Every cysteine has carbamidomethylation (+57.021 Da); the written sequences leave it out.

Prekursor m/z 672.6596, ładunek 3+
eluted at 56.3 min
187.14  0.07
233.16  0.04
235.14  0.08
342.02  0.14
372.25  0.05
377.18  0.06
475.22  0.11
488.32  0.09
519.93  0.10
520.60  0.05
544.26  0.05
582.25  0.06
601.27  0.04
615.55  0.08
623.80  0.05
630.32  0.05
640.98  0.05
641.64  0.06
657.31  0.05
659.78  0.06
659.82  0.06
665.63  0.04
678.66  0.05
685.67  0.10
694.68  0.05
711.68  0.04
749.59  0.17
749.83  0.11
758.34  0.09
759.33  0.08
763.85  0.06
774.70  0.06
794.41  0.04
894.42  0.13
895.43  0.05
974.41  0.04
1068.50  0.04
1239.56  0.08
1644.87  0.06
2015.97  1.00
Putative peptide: VYNLTSVDMVYEDDPKK (confidence 0.90)
Modified residues: none
Explained intensity: 36%
Bond coverage: 3 of 16
Protein's organism: Cuniculiplasma divulgatum
Residues whose order the peaks leave open: V1-N3, T5-V10, Y11-K17
Peak annotations: 894.42 is y7 | 763.85 is y13++ | 377.18 is b3 | 235.14 is a2 | 2015.97 is p

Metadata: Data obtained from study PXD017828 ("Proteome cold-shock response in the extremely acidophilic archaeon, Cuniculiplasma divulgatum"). Taxonomy: Cuniculiplasma divulgatum. Experimental condition: strain: S5 (JCM 30642T); material: cells; medium: modified DSMZ medium 88. The protease used was trypsin.